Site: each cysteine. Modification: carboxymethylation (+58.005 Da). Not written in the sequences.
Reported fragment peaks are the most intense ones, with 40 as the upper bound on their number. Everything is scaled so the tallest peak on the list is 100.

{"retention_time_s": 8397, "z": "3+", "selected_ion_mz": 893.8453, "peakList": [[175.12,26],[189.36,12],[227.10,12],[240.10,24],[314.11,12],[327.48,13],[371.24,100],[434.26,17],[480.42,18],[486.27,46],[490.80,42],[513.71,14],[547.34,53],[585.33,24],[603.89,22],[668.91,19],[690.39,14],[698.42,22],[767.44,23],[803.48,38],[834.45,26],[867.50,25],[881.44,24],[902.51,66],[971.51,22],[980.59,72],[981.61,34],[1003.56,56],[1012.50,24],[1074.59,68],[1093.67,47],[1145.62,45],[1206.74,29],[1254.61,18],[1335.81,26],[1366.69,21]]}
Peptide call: GLLRPSTAALLLEAQAATGFLVDPVR [0.99]
Modified residues: none; Theoretical neutral mass: 2678.5119 Da; Precursor error: +0.8 ppm; Backbone bonds with an ion: 14 of 25; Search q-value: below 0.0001; Observed mass: 2678.514 Da
Fragment matches: 175.12 y1; 371.24 y3; 434.26 b9++; 486.27 y4; 490.80 b10++; 547.34 b11++; 585.33 y5; 603.89 b12++; 698.42 y6; 803.48 b16++; 867.50 b9; 902.51 y8; 980.59 b10; 1003.56 y9; 1074.59 y10; 1093.67 b11; 1145.62 y11; 1206.74 b12; 1335.81 b13

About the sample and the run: The biological material was derived from Sus scrofa. Sample details: material: vocal fold; treatment: decellularized. Protease: trypsin. Acquired on Orbitrap Fusion.